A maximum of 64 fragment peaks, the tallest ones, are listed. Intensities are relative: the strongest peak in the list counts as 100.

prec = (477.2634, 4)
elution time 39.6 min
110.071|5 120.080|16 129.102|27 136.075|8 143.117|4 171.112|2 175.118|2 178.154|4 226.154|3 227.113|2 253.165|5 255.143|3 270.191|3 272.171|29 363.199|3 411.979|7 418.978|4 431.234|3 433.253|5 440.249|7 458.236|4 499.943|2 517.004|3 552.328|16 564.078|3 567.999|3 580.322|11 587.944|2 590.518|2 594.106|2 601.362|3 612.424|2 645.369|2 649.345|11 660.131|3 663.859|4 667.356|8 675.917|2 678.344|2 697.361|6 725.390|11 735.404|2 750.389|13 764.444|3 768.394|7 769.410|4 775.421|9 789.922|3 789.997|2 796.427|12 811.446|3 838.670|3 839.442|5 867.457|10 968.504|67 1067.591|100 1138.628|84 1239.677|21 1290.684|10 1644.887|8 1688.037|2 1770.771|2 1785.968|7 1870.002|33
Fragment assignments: 175.118 = y1, 272.171 = y2, 458.236 = y4, 725.390 = y7, 363.199 = y7^2, 1067.591 = y10, 1138.628 = y11, 1239.677 = y12, 663.859 = y13^2, 270.191 = b2, 433.253 = b3, 580.322 = b4, 667.356 = b5, 768.394 = b6, 839.442 = b7, 255.143 = y2-NH3, 253.165 = b2-NH3, 649.345 = b5-H2O, 750.389 = b6-H2O, 552.328 = a4, 811.446 = a7, 143.117 = int. AV-CO, 171.112 = int. AV, 120.080 = Imm-F, 136.075 = Imm-Y
Best candidate: LRYFSTAVSRPGLGEPR
Probability: 0.99
Other candidates: nothing close
Mods: none; Formula: C85H136N26O24; Monoisotopic mass: 1905.0221 Da; Matched intensity: 58%; Measured neutral mass: 1905.024 Da; Order not shown by the fragments: L1-R2, V8-R10, P11-L13, G14-E15

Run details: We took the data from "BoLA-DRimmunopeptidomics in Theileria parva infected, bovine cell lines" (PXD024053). Sample species: Bos taurus. A protease was not used on the sample before the peptides were measured.